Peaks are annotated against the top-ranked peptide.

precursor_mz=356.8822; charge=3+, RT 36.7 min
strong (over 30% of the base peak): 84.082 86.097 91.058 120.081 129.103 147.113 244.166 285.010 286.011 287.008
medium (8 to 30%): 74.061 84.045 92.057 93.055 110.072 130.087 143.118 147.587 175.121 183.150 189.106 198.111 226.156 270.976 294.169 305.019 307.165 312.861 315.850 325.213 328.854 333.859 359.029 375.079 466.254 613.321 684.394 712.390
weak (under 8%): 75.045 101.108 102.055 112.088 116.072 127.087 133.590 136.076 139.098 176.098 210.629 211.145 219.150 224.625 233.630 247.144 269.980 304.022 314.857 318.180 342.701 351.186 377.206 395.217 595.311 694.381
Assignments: [(147.113, "y1+ +K"), (74.061, "y1++"), (244.166, "y2+ +P"), (294.169, "b2+ +RH"), (147.587, "b2++"), (395.217, "b3+ +T"), (198.111, "b3++"), (466.254, "b4+ +A"), (233.630, "b4++"), (613.321, "b5+ +F"), (307.165, "b5++"), (712.390, "b6+ +V"), (129.103, "y1-H2O+"), (130.087, "y1-NH3+"), (226.156, "y2-H2O+"), (377.206, "b3-H2O+"), (189.106, "b3-H2O++"), (224.625, "b4-H2O++"), (595.311, "b5-H2O+"), (694.381, "b6-H2O+"), (684.394, "a6+"), (183.150, "int. IP-CO"), (211.145, "int. IP"), (219.150, "int. FV-CO"), (247.144, "int. FV"), (318.180, "int. AFV"), (84.082, "K-NH3 immonium"), (86.097, "L/I immonium"), (101.108, "K immonium"), (110.072, "H immonium"), (112.088, "R-NH3 immonium"), (120.081, "F immonium")]
Assignment: RHTAFVIPK
Match confidence: 99%
Monoisotopic mass: 1067.6240 Da
Explained intensity: 55%
Organism: Homo sapiens
Neutral mass: 1067.625 Da
Order not fixed by the main ion series: R1-H2

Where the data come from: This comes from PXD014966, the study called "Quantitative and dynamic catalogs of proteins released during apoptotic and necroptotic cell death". The material is from Homo sapiens. Sample conditions: time: 7 h; method: label-free. Digest: trypsin. Fragmentation technique: HCD.